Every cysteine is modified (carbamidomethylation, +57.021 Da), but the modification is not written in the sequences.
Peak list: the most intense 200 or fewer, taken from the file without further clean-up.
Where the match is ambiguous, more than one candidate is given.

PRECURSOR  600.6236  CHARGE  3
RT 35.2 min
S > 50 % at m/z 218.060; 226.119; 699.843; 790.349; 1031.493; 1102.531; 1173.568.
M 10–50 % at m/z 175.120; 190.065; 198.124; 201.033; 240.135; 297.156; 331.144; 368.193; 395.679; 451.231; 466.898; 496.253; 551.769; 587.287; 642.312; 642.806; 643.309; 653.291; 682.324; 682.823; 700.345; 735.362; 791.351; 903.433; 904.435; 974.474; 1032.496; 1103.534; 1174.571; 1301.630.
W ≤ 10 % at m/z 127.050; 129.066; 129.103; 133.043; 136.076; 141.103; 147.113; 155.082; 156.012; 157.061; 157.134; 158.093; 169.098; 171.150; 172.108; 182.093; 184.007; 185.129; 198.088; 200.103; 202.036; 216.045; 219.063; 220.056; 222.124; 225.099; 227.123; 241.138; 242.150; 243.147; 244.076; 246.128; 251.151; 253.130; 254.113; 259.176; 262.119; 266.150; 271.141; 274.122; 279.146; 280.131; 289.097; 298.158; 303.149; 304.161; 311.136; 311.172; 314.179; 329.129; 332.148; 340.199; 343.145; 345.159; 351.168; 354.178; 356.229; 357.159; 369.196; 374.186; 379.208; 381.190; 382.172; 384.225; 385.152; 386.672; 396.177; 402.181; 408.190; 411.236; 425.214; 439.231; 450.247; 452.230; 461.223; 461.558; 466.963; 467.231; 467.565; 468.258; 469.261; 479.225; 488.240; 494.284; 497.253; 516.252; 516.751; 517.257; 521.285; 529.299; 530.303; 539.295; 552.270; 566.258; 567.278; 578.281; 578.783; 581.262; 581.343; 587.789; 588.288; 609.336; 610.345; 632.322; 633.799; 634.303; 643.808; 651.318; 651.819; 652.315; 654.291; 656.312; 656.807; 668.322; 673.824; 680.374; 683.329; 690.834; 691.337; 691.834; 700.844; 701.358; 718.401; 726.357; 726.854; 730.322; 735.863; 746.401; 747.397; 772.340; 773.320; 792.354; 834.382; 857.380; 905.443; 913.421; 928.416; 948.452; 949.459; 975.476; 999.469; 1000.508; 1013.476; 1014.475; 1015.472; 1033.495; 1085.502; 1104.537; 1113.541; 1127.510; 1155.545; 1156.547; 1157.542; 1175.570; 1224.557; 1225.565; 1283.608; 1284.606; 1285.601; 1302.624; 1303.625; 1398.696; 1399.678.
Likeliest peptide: GCLAPQAAGAIHSDFER
P(correct): 99%
PTMs: only the fixed ones | Formula: C76H118N24O25S | Share of listed intensity explained: 78% | Taxon: Gibberella zeae
Matched peaks: 129.07 = internal AG, 133.04 = imm(C(cam)), 141.10 = internal AP-CO, 157.13 = internal LA-CO, 158.09 = y1-NH3+, 169.10 = internal AP, 172.11 = internal QA-CO, 175.12 = y1+, 185.13 = internal LA, 190.07 = a2+, 200.10 = internal QA, 218.06 = b2+, 219.06 = b2+ M+1, 225.10 = internal HS, 226.12 = y3++, 242.15 = internal GAI, 246.13 = internal CL-CO, 251.15 = internal IH, 271.14 = internal QAA, 274.12 = internal CL, 297.16 = internal APQ, 298.16 = internal APQ M+1, 303.15 = a3+, 304.16 = y2+, 331.14 = b3+, 332.15 = b3+ M+1, 345.16 = internal CLA, 368.19 = internal APQA, 369.20 = internal APQA M+1, 374.19 = a4+, 379.21 = internal GAIH, 386.67 = y6-H2O++, 395.68 = y6++, 396.18 = y6++ M+1, 402.18 = b4+, 425.21 = internal PQAAG, 451.23 = y3+, 452.23 = y3+ M+1, 479.23 = y8-NH3++, 496.25 = internal PQAAGA, 497.25 = internal PQAAGA M+1, 516.25 = y9++, 516.75 = y9++ M+1, 517.26 = y9++ M+2, 551.77 = y10++, 552.27 = y10++ M+1, 566.26 = y4+, 578.28 = y11-H2O++, 578.78 = y11-H2O++ M+1, 587.29 = y11++, 587.79 = y11++ M+1, 588.29 = y11++ M+2, 642.31 = y12-H2O++, 642.81 = y12-NH3++, 643.31 = y12-NH3++ M+1, 643.81 = y12-NH3++ M+2, 651.32 = y12++, 651.82 = y12++ M+1, 652.32 = y12++ M+2, 653.29 = y5+, 654.29 = y5+ M+1, 690.83 = y13-H2O++, 691.34 = y13-H2O++ M+1, 691.83 = y13-H2O++ M+2, 699.84 = y13++, 700.35 = y13++ M+1, 700.84 = y13++ M+2, 726.36 = y14-H2O++, 726.85 = y14-NH3++, 735.36 = y14++, 735.86 = y14++ M+1, 772.34 = y6-H2O+, 773.32 = y6-NH3+, 790.35 = y6+, 791.35 = y6+ M+1, 792.35 = y6+ M+2, 903.43 = y7+, 904.44 = y7+ M+1, 905.44 = y7+ M+2, 974.47 = y8+, 975.48 = y8+ M+1, 1013.48 = y9-H2O+, 1014.48 = y9-NH3+, 1015.47 = y9-NH3+ M+1, 1031.49 = y9+, 1032.50 = y9+ M+1, 1033.50 = y9+ M+2, 1085.50 = y10-NH3+, 1102.53 = y10+, 1103.53 = y10+ M+1, 1104.54 = y10+ M+2, 1156.55 = y11-NH3+, 1157.54 = y11-NH3+ M+1, 1173.57 = y11+, 1174.57 = y11+ M+1, 1175.57 = y11+ M+2, 1283.61 = y12-H2O+, 1284.61 = y12-NH3+, 1285.60 = y12-NH3+ M+1, 1301.63 = y12+, 1302.62 = y12+ M+1, 1303.63 = y12+ M+2

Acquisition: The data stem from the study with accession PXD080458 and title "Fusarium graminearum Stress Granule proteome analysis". Taxonomy: Fusarium graminearum. Experimental condition: extract: stress granule-enriched fraction. The digestion used trypsin. Tandem mass spectra were obtained on Q Exactive.